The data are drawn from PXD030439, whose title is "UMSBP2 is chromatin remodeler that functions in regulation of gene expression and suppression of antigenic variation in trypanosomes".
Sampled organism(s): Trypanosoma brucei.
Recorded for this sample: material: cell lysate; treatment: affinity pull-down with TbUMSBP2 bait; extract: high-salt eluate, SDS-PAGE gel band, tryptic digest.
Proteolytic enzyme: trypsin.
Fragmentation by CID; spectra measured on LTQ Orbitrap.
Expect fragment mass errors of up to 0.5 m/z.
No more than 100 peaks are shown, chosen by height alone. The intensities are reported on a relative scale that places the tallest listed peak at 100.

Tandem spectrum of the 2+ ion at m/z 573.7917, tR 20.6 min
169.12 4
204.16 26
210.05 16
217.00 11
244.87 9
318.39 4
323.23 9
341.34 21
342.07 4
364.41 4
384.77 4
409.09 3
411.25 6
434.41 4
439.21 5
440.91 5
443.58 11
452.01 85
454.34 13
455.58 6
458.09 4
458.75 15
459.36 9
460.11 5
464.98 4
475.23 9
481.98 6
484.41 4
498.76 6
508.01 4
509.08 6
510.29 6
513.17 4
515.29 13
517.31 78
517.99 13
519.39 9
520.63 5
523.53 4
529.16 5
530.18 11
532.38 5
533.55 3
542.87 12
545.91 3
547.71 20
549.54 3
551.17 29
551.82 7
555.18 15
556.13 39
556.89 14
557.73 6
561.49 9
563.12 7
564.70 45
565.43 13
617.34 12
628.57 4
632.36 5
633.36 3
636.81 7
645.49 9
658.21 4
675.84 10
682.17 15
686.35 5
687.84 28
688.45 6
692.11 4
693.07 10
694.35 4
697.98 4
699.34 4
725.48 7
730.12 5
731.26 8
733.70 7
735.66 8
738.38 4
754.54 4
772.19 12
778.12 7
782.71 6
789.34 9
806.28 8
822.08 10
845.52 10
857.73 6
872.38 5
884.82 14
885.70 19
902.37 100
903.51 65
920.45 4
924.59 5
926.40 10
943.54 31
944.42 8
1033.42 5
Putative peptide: IMGNNYIHGK (confidence 99%)
Mods: none; Monoisotopic mass: 1145.5652 Da; Protein: Elongation factor 2 (Tb10.70.2650, Q38BE4); Organism: Trypanosoma brucei; Observed mass: 1145.569 Da; Residues whose order the peaks leave open: G9-K10
Peak assignments: 204.16 y2 | 323.23 y3-H2O | 341.34 y3 | 452.01 y8(2+) | 454.34 y4 | 513.17 b5-NH3 | 517.31 y9(2+) | 530.18 b5 | 564.70 precursor-H2O(2+) | 617.34 y5 | 789.34 b7-NH3 | 845.52 y7 | 902.37 y8 | 903.51 y8 isotope | 926.40 b8-NH3 | 943.54 b8 | 944.42 b8 isotope